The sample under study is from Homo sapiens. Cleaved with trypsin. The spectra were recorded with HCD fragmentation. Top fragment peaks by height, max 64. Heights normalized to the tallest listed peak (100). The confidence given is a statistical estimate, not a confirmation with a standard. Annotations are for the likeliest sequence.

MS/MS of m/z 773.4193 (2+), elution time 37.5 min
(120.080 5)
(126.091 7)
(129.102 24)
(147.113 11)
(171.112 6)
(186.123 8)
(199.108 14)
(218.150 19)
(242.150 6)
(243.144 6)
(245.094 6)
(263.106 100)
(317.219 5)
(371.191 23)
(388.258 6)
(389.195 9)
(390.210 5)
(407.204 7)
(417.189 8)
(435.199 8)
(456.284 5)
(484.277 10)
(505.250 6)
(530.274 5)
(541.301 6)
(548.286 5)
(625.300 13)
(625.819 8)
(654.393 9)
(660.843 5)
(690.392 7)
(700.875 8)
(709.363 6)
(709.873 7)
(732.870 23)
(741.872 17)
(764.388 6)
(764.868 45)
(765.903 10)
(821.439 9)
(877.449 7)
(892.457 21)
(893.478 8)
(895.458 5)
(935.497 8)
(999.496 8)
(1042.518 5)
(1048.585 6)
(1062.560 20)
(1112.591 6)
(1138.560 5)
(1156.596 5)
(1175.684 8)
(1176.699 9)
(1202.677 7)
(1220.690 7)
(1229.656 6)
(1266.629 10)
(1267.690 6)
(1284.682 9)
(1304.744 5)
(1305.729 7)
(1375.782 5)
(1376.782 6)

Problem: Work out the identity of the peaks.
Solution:
147.113 y1 +K
218.150 y2 +A
317.219 y3 +V
388.258 y4 +A
892.457 y10
1062.560 y12 +GI
171.112 b1 +[Acetyl]-K
242.150 b2 +A
371.191 b3 +E
484.277 b4 +I
541.301 b5 +G
654.393 b6 +I
129.102 y1-18
895.458 b9-18
456.284 a4

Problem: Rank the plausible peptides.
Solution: [Acetyl]-KAEIGIAMGSGTAVAK - near certain, 98%

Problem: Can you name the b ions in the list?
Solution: b1, b2, b3, b4, b5 and b6.

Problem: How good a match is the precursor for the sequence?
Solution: Theory gives m/z 773.4189; the error is then +0.5 ppm.